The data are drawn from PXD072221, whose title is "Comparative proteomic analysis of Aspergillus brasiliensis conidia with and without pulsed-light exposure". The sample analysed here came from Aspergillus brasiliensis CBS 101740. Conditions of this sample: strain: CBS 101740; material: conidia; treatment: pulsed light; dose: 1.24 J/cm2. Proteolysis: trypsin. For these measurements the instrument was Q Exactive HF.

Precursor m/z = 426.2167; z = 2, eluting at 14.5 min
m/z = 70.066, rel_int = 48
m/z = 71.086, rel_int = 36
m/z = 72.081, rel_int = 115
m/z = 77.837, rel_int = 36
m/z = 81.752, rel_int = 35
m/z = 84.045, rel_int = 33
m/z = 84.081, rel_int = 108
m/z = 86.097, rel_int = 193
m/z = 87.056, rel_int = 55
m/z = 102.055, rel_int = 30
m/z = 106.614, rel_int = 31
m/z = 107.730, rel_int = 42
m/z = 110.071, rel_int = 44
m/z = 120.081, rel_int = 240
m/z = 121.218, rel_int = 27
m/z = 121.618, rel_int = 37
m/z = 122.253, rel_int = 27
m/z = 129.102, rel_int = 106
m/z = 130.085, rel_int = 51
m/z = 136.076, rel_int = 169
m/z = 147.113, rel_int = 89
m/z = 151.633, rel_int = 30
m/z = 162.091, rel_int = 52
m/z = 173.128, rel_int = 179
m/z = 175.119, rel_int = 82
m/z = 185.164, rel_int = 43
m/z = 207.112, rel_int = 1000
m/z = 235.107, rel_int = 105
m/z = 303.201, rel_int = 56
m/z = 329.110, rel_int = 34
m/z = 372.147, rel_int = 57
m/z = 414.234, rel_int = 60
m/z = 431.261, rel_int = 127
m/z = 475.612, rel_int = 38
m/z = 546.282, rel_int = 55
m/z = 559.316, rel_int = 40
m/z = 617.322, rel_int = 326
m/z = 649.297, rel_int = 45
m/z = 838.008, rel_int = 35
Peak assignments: 147.11: y1 +K; 303.20: y3 +GV; 431.26: y4 +Q; 546.28: y5 +D; 617.32: y6 +A; 235.11: b2 +SF; 129.10: y1-H2O; 130.09: y1-NH3; 414.23: y4-NH3; 207.11: a2; 372.15: internal ADQG; 72.08: imm(V); 84.05: imm(Q-NH3); 84.08: imm(K-NH3); 120.08: imm(F)
Top candidate: SFADQGVK 99%
Elemental formula: C37H58N10O13
Calculated mass: 850.4185 Da
Mass error: +0.4 ppm
Explained intensity: 65%
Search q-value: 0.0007
Protein: Velvet domain-containing protein (ASPBRDRAFT_598754, A0A1L9UH14)
Residues: 174-181
Neutral mass: 850.419 Da